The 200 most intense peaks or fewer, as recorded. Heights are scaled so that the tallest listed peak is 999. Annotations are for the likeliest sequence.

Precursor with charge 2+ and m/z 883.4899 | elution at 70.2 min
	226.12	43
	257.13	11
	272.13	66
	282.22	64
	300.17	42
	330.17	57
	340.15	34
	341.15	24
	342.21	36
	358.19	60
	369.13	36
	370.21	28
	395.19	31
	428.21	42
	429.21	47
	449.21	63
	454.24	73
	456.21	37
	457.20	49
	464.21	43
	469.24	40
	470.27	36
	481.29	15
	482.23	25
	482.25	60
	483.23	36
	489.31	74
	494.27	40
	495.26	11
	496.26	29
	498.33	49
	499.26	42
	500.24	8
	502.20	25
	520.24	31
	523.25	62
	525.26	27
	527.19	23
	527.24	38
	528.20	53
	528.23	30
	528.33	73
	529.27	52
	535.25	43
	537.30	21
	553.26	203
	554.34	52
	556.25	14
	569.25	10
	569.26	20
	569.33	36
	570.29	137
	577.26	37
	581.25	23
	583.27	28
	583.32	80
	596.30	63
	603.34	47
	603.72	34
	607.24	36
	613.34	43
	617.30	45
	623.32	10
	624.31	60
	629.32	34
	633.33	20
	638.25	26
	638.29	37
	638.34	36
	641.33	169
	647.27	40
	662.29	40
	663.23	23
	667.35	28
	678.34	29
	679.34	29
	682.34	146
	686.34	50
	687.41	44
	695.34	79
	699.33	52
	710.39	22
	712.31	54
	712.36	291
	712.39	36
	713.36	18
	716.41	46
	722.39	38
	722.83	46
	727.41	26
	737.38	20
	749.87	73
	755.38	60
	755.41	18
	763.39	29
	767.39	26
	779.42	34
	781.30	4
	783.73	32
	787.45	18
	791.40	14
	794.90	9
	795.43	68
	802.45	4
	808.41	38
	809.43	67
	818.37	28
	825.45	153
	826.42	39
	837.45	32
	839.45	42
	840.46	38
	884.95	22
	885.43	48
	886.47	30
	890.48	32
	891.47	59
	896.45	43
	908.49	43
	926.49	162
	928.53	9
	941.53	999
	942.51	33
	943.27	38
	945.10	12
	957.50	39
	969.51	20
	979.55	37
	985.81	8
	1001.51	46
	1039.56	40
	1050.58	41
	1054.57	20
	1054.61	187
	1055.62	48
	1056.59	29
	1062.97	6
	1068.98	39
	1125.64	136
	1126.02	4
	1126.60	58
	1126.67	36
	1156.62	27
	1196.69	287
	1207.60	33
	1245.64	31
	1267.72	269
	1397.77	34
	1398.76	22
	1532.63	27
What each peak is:
603.34	y5
716.41	y6 +I
941.53	y8 +PQ
1054.61	y9 +L
1125.64	y10 +A
1196.69	y11 +A
1267.72	y12 +A
257.13	b3 +AAN
370.21	b4 +L
499.26	b5 +E
570.29	b6 +A
641.33	b7 +A
712.36	b8 +A
825.45	b9 +L
839.45	y16-NH3++
482.23	b5-NH3
553.26	b6-NH3
623.32	b7-H2O
624.31	b7-NH3
695.34	b8-NH3
808.41	b9-NH3
428.21	int(ANLE)
682.34	int(PQIDDI)
713.36	b8 isotope
1055.62	y9 isotope
Match: AANLEAAALPQIDDIIK
Confidence: 0.90
Other possibilities: none in contention
PTMs: none
Molecular formula: C78H132N20O26
Theoretical neutral mass: 1764.9622 Da
Precursor error: +1.7 ppm
Explained intensity: 43%
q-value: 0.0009
From protein: Pyruvate dehydrogenase E1 component subunit beta (CHLRE_16g677026v5, A8JBC6)
Position in protein: 331-347
Species: Chlamydomonas reinhardtii
Observed mass: 1764.965 Da
Specificity: one end was not made by the enzyme
Stretches of unproven order: A1-N3, P10-Q11, D13-K17

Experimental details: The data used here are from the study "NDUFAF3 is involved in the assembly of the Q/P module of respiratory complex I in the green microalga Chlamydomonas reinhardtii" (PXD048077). Taxon: Chlamydomonas reinhardtii. The study asks how mitochondrial complex I, including the ferredoxin bridge and carbonic anhydrase domain, is assembled in Chlamydomonas reinhardtii, focusing on the assembly factor NDUFAF3. Mitochondria from a strain with C-terminally 3xFLAG-tagged NDUFAF3 were used for anti-FLAG immunoprecipitations, compared with wild-type mitochondria. Protein G immunoprecipitations with or without TYKY antibodies were also run, and interacting proteins were identified by mass spectrometry. Sample conditions: material: purified mitochondria; extract: immunoprecipitation eluate. Peptides were produced with trypsin as the protease. Tandem mass spectra were obtained on Q Exactive.